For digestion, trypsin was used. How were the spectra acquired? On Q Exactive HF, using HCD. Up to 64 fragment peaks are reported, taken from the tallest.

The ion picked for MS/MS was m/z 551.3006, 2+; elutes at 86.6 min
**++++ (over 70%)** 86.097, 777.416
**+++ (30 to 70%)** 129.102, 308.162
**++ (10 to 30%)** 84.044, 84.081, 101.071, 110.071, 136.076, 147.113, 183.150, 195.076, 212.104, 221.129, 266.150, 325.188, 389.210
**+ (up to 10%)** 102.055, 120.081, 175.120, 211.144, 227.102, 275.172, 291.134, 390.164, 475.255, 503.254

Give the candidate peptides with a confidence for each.
NPLPEYLQK - 95%

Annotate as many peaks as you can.
84.044: imm(E-H2O) | 84.081: imm(K-NH3) | 86.097: imm(L/I) | 101.071: imm(Q) | 102.055: imm(E) | 129.102: y1-H2O | 136.076: imm(Y) | 147.113: y1 | 183.150: internal-PL-CO | 195.076: b2-NH3 | 211.144: internal-PL | 212.104: b2 | 227.102: internal-PE | 275.172: y2 | 308.162: b3-NH3 | 325.188: b3 | 389.210: y6^2 | 390.164: internal-PEY | 503.254: internal-LPEY | 777.416: y6

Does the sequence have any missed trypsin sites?
It has none.

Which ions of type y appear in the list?
y1, y2 and y6.